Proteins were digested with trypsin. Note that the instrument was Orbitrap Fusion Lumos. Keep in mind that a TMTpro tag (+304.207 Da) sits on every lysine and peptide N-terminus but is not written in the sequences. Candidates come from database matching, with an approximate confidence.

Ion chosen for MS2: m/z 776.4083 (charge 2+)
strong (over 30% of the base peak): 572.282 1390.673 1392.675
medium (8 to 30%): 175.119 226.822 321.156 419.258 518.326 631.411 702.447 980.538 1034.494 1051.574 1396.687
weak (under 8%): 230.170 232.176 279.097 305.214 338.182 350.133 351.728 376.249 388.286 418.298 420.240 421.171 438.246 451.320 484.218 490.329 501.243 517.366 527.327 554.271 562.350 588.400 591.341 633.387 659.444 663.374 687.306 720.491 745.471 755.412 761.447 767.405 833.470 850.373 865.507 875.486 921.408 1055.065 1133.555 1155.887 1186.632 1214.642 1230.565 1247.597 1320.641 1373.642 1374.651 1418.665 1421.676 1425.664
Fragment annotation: 175.119 = y1, 338.182 = y2, 501.243 = y3, 572.282 = y4, 687.306 = y5, 850.373 = y6, 921.408 = y7, 1034.494 = y8, 1133.555 = y9, 419.258 = b1, 518.326 = b2, 631.411 = b3, 702.447 = b4, 865.507 = b5, 980.538 = b6, 1051.574 = b7, 1214.642 = b8, 321.156 = y2-17, 484.218 = y3-17, 554.271 = y4-18, 490.329 = a2, 767.405 = p-18^2+, 350.133 = int(AYD), 421.171 = int(AYDA), 305.214 = whole tag
Assignment: NVLAYDAYYR
ID confidence: confident, 99%
Error: -2.1 ppm
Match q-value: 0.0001
Precursor neutral mass: 1550.802 Da
Residues the ladder does not order: none